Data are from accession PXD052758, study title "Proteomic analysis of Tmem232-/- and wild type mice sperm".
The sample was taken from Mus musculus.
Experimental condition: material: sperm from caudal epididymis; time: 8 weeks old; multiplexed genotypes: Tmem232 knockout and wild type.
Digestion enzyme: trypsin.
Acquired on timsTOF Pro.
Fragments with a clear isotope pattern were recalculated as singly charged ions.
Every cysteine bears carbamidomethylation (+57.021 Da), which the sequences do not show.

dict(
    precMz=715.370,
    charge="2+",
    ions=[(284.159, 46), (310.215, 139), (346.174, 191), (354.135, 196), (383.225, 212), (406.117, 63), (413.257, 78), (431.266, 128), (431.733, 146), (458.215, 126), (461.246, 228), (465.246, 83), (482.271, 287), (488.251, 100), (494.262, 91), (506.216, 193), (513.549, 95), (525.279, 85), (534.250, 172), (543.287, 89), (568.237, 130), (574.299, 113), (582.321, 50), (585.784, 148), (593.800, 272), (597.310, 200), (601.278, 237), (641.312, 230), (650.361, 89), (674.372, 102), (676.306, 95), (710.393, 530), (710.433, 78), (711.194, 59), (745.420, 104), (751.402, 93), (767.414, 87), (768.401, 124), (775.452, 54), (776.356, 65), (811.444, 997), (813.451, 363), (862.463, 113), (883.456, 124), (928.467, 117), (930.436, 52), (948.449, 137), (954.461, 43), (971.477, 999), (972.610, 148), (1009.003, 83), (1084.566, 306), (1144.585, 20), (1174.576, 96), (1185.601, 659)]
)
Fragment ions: y5 (597.310); y6 (710.393); y7 (811.444); y8 (971.477); y9 (1084.566); y10 (1185.601); b3 (346.174); b8 (948.449); y8-NH3 (954.461); b5-H2O (601.278); b8-H2O (930.436); internal IDVH (465.246); internal ICTI (488.251)
Peptide call: IMTICTIDVHAR (almost certain)
PTMs: only the fixed ones | Elemental formula: C60H104N18O18S2 | Calculated monoisotopic mass: 1428.7217 Da | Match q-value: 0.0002